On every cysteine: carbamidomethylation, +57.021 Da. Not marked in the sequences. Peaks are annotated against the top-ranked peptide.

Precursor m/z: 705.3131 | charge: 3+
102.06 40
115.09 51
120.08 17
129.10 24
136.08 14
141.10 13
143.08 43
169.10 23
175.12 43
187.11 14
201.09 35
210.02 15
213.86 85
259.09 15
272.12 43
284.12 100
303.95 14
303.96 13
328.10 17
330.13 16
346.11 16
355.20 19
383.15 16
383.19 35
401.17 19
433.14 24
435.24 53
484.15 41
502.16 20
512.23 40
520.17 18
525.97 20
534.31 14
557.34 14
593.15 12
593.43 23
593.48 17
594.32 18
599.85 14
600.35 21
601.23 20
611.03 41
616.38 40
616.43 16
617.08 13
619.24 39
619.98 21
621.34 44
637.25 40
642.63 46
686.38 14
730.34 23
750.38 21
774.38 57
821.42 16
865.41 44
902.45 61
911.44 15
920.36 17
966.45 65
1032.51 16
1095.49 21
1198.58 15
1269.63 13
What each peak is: {"a1": 102.06, "y1": 175.12, "int. PAD": 284.12, "b3-H2O": 346.11, "int. SVPA": 355.20, "int. VPAD": 383.19, "b4-H2O": 433.14, "y3": 435.24, "int. PADVE": 512.23, "b5-H2O": 520.17, "y4": 534.31, "y5-CH4SO": 557.34, "b6-H2O": 619.24, "y5": 621.34, "b6": 637.25, "y6-CH4SO": 686.38, "y13-H2O²⁺": 730.34, "y6": 750.38, "y7": 865.41, "y8-CH4SO": 902.45, "b9": 920.36, "y8": 966.45, "y9": 1095.49}
Putative peptide: ESM[+15.9949]SSVPADVETDESVLM[+15.9949]R
P(correct): 0.99
Calculated monoisotopic mass: 2112.9191 Da
Explained intensity: 45%
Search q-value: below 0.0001
Protein: Histone RNA hairpin-binding protein (Slbp, P97440)
Species: Mus musculus
Probably mixed in: AAEEAASTLASSIHPEQCIK [z=3] - b2 143.08, b3 272.12, b4 401.17, y6 774.38, y7 911.44, y10 1198.58, y11 1269.63

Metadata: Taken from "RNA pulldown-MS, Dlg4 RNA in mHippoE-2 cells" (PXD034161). In terms of species, the sample is from Mus musculus. The protease here was trypsin. MS instrument: Q Exactive HF.